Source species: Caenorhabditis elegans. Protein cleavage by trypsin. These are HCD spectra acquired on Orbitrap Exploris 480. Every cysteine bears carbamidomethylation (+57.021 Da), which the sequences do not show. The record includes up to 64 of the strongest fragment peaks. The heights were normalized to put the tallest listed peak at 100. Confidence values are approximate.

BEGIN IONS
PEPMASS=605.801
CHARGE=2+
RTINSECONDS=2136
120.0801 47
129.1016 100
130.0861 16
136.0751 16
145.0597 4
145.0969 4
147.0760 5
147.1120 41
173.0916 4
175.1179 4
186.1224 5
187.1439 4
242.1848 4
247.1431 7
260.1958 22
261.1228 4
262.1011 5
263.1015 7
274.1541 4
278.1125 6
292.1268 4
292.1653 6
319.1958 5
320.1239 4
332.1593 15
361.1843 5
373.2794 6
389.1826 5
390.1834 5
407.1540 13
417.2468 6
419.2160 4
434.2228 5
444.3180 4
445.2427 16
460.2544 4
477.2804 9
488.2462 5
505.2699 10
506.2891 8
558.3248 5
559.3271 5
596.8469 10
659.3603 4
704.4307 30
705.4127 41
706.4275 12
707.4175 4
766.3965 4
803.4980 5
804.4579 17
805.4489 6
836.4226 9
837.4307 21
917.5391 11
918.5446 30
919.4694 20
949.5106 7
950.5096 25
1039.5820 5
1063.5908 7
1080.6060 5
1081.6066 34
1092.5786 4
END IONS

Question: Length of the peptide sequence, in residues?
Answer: Its length is 12 residues.

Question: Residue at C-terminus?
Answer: That is lysine (K).

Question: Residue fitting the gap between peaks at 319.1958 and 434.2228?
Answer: A difference of 115.0270 is observed; it matches aspartate (D), residue mass 115.0269.

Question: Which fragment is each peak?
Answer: 120.0801 imm(F); 129.1016 y1-18; 130.0861 y1-17; 145.0597 b2; 147.1120 y1; 292.1268 b3; 319.1958 y3; 320.1239 internal-GFD; 407.1540 b4; 434.2228 y4; 919.4694 y9

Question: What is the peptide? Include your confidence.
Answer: SGFDVTGIDATK (0.99)

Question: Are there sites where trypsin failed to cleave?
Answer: It has none.